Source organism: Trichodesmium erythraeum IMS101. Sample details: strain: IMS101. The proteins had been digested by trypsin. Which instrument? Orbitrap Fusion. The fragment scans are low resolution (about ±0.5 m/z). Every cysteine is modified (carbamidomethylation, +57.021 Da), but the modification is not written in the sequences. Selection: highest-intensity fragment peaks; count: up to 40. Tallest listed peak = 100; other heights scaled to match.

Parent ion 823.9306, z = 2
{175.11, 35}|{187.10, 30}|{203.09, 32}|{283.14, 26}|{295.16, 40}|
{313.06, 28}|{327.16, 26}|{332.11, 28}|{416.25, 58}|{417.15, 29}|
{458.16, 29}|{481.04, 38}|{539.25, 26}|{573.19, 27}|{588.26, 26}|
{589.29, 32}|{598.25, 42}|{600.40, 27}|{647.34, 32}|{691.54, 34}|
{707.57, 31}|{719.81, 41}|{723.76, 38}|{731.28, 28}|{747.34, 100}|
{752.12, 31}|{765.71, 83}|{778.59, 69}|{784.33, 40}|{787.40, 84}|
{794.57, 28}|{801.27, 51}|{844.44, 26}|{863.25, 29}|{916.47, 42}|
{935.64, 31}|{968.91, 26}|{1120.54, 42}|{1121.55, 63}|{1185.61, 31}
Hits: {"TLPTNPLYPYSQPR": "toss-up, 60%"}
Fragment assignments: 175.11 y1; 187.10 a2; 747.34 y6; 1120.54 y9